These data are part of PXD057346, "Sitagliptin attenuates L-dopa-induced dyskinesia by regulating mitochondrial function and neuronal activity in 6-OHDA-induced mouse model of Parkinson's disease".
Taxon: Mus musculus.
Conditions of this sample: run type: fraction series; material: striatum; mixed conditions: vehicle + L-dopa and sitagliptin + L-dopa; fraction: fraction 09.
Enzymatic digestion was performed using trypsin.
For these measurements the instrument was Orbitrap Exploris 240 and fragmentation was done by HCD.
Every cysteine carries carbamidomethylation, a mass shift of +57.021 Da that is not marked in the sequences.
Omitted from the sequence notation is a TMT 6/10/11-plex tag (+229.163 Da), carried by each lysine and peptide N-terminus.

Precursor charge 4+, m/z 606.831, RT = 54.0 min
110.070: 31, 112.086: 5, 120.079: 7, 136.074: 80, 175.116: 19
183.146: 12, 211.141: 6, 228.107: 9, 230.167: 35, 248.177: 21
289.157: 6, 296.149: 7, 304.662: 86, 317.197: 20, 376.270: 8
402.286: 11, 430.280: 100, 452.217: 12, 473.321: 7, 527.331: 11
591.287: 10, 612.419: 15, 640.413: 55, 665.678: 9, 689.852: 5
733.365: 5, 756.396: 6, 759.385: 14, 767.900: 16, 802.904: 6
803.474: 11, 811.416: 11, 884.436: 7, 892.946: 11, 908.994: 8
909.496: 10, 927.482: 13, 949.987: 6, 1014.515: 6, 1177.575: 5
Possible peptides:
1) SLPIYSPEKVEDYRNR, 99%
PTMs: only the fixed ones; Molecular formula: C103[13C]8H176N26[15N]2O32; Calculated monoisotopic mass: 2423.3215 Da; Matched intensity: 82%; Cleavages seen: 9 of 15; Protein's organism: Mus musculus; Measured neutral mass: 2423.295 Da; Order not fixed by the main ion series: P7-D12, Y13-R14
Matched peaks:
110.070: 31 (?), 112.086: 5 (imm R-NH3), 120.079: 7 (?), 136.074: 80 (imm Y), 175.116: 19 (y1)
183.146: 12 (internal LP-CO), 211.141: 6 (internal LP), 228.107: 9 (?), 230.167: 35 (whole tag), 248.177: 21 (?)
289.157: 6 (y2), 296.149: 7 (y4-NH3++), 304.662: 86 (y4++), 317.197: 20 (b1), 376.270: 8 (?)
402.286: 11 (a2), 430.280: 100 (b2), 452.217: 12 (?), 473.321: 7 (?), 527.331: 11 (b3)
591.287: 10 (y4-NH3), 612.419: 15 (a4), 640.413: 55 (b4), 665.678: 9 (y14+++), 689.852: 5 (?)
733.365: 5 (?), 756.396: 6 (?), 759.385: 14 (y10-NH3++), 767.900: 16 (y10++), 802.904: 6 (y11-NH3++)
803.474: 11 (b5), 811.416: 11 (y11++), 884.436: 7 (y12-NH3++), 892.946: 11 (y12++), 908.994: 8 (b12++)
909.496: 10 (b12++ isotope), 927.482: 13 (internal PEKVED), 949.987: 6 (?), 1014.515: 6 (?), 1177.575: 5 (?)